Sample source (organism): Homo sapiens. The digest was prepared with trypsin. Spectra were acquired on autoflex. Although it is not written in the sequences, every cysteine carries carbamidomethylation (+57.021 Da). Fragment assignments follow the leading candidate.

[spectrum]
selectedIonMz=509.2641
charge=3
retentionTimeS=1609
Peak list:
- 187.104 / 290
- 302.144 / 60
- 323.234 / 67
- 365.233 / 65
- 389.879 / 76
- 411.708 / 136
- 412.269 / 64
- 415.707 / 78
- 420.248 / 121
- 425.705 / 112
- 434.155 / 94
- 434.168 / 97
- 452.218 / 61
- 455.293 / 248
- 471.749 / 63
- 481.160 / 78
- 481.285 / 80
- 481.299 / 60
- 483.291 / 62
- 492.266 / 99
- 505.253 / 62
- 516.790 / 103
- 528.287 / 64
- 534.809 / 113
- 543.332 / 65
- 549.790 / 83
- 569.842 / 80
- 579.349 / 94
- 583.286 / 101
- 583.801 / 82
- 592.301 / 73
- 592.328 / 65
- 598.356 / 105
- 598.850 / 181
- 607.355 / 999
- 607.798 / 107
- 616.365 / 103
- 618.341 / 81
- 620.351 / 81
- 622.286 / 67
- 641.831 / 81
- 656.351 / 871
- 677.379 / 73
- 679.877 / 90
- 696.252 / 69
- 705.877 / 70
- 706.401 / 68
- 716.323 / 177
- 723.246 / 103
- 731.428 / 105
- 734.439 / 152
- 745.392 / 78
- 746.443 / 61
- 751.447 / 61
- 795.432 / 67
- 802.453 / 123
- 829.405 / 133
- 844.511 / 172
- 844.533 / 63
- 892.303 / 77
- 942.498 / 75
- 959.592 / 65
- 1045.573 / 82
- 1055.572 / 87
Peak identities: 607.355 [y(11)-H3PO4^2+] | 656.351 [y(11)^2+] | 716.323 [y(5)] | 844.511 [y(7)-H3PO4] | 829.405 [y(6)] | 731.428 [y(6)-H3PO4] | 1055.572 [y(8)] | 583.801 [y(9)-NH3^2+] | 618.341 [y(5)-H3PO4] | 481.285 [y(4)-H3PO4] | 942.498 [y(7)] | 705.877 [y(12)^2+] | 543.332 [y(9)-H3PO4^2+] | 592.328 [y(9)^2+] | 528.287 [y(8)^2+] | 412.269 [y(3)] | 471.749 [y(7)^2+]
Likeliest peptide: DVGAQILLHS(ph)HKK, probability 99%
Modified residues: phosphorylation on S10
Theoretical neutral mass: 1524.7814 Da
Precursor error: -7.1 ppm
Bonds covered: 8 of 12
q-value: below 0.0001
Protein match: Cytosolic non-specific dipeptidase (CNDP2, Q96KP4)
Taxon: Homo sapiens
Order taken from the database: G3-A4, H9-S10, H11-K13